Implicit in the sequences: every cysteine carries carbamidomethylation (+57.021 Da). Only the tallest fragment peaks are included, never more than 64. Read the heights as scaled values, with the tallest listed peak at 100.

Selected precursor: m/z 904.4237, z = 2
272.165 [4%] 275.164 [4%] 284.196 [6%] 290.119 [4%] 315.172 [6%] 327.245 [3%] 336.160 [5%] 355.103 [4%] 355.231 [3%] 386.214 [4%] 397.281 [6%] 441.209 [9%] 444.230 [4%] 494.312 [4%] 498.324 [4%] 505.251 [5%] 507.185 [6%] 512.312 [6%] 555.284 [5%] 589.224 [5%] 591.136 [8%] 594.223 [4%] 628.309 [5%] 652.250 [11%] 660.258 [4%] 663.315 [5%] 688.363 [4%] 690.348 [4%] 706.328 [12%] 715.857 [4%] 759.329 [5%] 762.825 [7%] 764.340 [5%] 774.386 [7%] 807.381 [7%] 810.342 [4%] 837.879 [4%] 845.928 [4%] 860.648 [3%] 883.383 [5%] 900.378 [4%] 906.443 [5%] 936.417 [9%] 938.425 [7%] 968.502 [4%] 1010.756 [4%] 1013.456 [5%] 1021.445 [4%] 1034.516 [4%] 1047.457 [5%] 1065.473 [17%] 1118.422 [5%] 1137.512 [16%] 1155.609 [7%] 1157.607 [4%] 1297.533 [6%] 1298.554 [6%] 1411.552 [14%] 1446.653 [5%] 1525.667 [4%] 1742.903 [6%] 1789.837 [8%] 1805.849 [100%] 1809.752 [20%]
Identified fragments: [(505.25, "y4"), (706.33, "y6"), (807.38, "y7"), (936.42, "y8"), (1065.47, "y9"), (1411.55, "y12"), (762.83, "y13 2+"), (284.20, "b3"), (397.28, "b4"), (512.31, "b5"), (1047.46, "y9-H2O")]
Proposed peptides: {"LAVLDCAEETNSAVCR": "99%"}
Calculated monoisotopic mass: 1806.8240 Da
Cleavages seen: 8 of 15
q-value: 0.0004
Protein's organism: Mus musculus
Precursor neutral mass: 1806.833 Da
Residues the ladder does not order: L1-V3, C6-A7, N11-S12, A13-R16

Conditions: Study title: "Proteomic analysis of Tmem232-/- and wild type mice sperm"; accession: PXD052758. Sampled organism(s): Mus musculus. Sample details: material: sperm from caudal epididymis; time: 8 weeks old; multiplexed genotypes: Tmem232 knockout and wild type. The proteins were cleaved with trypsin. Spectrometer: timsTOF Pro. Note that fragments of known charge are reported as if singly charged.